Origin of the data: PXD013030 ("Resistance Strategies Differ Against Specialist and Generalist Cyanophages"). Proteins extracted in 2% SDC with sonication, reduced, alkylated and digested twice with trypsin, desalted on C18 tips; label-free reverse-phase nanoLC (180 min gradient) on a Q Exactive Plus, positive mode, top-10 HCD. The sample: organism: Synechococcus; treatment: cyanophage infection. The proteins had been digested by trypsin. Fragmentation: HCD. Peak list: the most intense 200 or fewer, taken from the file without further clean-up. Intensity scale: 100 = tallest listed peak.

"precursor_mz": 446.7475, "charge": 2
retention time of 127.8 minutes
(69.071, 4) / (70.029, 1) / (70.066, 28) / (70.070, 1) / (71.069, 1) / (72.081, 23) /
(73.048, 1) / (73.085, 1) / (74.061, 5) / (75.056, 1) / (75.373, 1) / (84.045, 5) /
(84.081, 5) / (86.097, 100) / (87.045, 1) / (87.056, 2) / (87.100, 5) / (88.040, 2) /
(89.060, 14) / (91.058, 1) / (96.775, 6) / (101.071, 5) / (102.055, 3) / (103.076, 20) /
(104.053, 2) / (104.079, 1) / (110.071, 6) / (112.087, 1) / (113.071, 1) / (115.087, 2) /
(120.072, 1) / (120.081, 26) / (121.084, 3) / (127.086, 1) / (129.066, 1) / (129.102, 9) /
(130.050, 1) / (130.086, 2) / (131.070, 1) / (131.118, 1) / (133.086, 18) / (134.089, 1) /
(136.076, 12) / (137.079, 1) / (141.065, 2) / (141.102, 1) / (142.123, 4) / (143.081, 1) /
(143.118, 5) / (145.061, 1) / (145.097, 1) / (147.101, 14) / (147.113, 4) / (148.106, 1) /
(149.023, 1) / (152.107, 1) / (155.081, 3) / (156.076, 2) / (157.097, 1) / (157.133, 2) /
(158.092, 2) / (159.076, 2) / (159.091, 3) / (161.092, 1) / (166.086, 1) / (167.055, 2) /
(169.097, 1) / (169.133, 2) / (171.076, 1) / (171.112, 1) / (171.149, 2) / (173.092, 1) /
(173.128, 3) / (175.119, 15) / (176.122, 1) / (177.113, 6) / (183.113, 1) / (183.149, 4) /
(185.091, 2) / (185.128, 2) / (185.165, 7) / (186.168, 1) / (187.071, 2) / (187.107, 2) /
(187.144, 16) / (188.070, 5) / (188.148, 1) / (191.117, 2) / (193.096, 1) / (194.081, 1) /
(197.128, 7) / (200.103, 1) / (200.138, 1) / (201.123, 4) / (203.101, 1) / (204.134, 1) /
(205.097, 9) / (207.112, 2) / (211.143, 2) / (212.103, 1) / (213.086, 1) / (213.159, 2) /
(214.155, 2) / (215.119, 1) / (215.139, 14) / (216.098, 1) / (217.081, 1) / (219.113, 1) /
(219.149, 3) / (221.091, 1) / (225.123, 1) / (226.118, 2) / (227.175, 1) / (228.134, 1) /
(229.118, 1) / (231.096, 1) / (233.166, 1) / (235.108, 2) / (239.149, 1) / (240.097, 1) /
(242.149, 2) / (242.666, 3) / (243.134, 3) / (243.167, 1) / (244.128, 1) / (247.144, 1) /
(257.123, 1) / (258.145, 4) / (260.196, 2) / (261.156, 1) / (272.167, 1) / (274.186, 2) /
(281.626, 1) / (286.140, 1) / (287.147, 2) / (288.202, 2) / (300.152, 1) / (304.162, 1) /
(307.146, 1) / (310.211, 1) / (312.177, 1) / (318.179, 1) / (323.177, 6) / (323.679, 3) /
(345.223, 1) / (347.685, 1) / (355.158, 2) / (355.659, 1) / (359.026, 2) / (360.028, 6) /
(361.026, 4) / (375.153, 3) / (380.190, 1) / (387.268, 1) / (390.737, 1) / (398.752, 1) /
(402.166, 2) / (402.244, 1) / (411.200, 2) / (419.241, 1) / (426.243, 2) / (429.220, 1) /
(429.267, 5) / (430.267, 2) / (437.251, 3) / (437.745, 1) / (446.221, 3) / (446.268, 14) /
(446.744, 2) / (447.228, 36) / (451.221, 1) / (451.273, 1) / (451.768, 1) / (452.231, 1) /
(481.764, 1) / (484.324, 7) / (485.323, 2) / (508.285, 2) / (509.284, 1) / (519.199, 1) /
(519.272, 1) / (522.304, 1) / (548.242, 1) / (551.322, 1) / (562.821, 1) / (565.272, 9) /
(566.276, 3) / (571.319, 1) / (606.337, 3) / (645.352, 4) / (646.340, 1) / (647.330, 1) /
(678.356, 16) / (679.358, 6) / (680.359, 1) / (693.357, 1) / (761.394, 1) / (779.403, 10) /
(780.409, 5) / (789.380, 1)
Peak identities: 175.12 y1, 304.16 y2, 565.27 y4, 678.36 y5, 779.40 y6, 215.14 b2, 158.09 y1-NH3, 548.24 y4-NH3, 761.39 y6-H2O, 197.13 b2-H2O, 310.21 b3-H2O, 571.32 b5-H2O, 187.14 a2, 437.75 precursor-H2O²⁺, 74.06 imm. T, 84.05 imm. E-H2O, 86.10 imm. L/I, 87.06 imm. N, 102.06 imm. E, 112.09 imm. R-NH3, 120.08 imm. F, 87.10 imm. L/I iso1, 121.08 imm. F iso1, 176.12 y1 iso1, 188.15 a2 iso1, 566.28 y4 iso1, 679.36 y5 iso1, 680.36 y5 iso2, 780.41 y6 iso1
Proposed sequence: ITLNFER
Probability: 0.99
Competing matches: none
Modified residues: none | Molecular formula: C40H65N11O12 | Mass error: -1.1 ppm | Backbone bonds with an ion: 5 of 6 | Neutral mass: 891.480 Da | Stretches of unproven order: N4-F5